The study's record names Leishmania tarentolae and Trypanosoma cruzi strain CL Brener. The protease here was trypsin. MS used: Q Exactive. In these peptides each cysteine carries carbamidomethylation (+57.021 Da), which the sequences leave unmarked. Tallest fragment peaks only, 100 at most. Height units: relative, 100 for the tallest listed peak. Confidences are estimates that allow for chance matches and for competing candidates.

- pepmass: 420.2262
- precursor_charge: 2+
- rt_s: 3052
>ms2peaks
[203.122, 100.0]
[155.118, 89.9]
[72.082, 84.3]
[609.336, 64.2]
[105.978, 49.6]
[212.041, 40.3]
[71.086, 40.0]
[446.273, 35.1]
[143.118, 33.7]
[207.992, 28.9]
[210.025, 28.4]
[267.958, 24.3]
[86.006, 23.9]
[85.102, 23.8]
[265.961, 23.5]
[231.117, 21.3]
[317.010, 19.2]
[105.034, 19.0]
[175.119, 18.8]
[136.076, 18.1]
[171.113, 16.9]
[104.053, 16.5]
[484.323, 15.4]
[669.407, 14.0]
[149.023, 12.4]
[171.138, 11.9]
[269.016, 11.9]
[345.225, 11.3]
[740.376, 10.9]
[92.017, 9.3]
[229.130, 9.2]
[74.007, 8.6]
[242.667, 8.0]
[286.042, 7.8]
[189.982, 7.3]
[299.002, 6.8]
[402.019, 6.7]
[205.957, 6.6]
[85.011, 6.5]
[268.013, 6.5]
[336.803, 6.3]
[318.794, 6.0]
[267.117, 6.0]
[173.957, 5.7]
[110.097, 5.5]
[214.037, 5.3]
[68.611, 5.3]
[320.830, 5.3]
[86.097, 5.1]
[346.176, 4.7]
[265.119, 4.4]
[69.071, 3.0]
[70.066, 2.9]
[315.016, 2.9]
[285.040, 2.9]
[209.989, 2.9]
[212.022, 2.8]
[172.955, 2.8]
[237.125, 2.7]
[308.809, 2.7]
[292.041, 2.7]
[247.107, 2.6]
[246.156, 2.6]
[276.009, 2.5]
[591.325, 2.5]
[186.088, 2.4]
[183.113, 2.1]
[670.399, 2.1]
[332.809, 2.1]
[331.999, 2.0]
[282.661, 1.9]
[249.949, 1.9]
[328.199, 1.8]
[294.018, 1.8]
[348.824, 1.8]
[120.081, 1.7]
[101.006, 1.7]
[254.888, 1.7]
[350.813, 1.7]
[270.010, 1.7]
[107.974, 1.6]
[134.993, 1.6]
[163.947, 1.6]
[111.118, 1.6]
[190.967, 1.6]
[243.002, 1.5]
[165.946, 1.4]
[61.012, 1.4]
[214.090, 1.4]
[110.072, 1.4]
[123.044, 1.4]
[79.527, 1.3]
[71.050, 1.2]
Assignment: VMYTVAR
Posterior probability: 99%
Lower-ranked matches: none close
PTMs: none; Chemical formula: C37H62N10O10S; Mass error: +0.9 ppm; Explained intensity: 35%; Cleavages seen: 6 of 6
Peaks accounted for: Imm-V = 72.082, Imm-M = 104.053, Imm-Y = 136.076, y1 = 175.119, a2 = 203.122, y2-NH3 = 229.130, b2 = 231.117, y2 = 246.156, y3-NH3 = 328.199, y3 = 345.225, y4 = 446.273, y5-H2O = 591.325, y5 = 609.336, y6 = 740.376